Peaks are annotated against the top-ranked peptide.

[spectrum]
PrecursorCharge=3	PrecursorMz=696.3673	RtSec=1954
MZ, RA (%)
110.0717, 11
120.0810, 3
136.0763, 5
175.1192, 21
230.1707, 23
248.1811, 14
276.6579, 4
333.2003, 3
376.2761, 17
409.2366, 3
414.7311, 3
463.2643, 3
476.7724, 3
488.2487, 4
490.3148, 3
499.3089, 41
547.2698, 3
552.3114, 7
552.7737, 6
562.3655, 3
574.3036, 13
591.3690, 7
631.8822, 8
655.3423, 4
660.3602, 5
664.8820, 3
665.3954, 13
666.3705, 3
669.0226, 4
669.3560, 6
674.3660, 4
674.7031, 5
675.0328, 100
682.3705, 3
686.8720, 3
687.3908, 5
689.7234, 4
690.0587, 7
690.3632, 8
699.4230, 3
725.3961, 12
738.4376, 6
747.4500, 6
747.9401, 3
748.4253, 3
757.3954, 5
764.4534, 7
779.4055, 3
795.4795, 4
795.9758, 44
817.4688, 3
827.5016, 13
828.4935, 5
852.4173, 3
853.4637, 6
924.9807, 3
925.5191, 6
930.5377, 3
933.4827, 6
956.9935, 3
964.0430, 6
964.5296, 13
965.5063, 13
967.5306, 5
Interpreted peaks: none made
Rank 1: unknown

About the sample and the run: Sample organism: Rattus norvegicus. The sample: material: adenohypophysis; multiplexed conditions: negative control and GnRH (gonadorelin) treated. The digest was prepared with trypsin. Instrument: Q Exactive HF, HCD.